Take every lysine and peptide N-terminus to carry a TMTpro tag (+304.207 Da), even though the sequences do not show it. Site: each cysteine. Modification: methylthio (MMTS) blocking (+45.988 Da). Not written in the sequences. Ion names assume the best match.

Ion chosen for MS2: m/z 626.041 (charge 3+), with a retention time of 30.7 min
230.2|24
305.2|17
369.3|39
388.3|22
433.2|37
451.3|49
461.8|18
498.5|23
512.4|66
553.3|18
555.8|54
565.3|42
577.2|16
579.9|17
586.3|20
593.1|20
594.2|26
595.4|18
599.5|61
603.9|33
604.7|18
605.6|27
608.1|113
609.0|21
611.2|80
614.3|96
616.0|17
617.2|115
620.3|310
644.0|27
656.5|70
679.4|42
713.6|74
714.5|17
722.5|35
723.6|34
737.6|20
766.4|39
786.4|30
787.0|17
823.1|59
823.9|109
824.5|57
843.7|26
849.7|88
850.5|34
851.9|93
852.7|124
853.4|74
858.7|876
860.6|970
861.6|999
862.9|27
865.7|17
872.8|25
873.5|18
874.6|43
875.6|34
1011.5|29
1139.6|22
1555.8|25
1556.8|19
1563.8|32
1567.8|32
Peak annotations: 451.3 (y1 +K); 565.3 (y2 +N); 679.4 (y3 +N); 766.4 (y4 +S); 853.4 (y5 +S); 1011.5 (y7 +GT); 1139.6 (y8 +Q); 737.6 (b1 +K); 369.3 (b1(2+)); 512.4 (b4(2+) +QGT); 555.8 (b5(2+) +S); 599.5 (b6(2+) +S); 656.5 (b7(2+) +N); 713.6 (b8(2+) +N); 620.3 (prec-18(3+))
Assignment: KQGTSSNNK (probable, 90%)
Modified residues: only the fixed ones | Intensity explained: 18% | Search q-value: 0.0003 | Source protein: Protein NPAT (NPAT, Q14207) | Organism: Homo sapiens | Neutral mass: 1875.101 Da

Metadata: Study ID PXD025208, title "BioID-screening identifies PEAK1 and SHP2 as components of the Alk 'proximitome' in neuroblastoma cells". Taxon: Homo sapiens. Sample details: strain: neuroblastoma cell line expressing inducible ALK-BirA*; material: cells; extract: streptavidin pull-down of biotinylated proteins. Enzymatic digestion was performed using trypsin. Recorded with CID fragmentation (instrument: Orbitrap Fusion Lumos). Expect fragment mass errors of up to 0.5 m/z.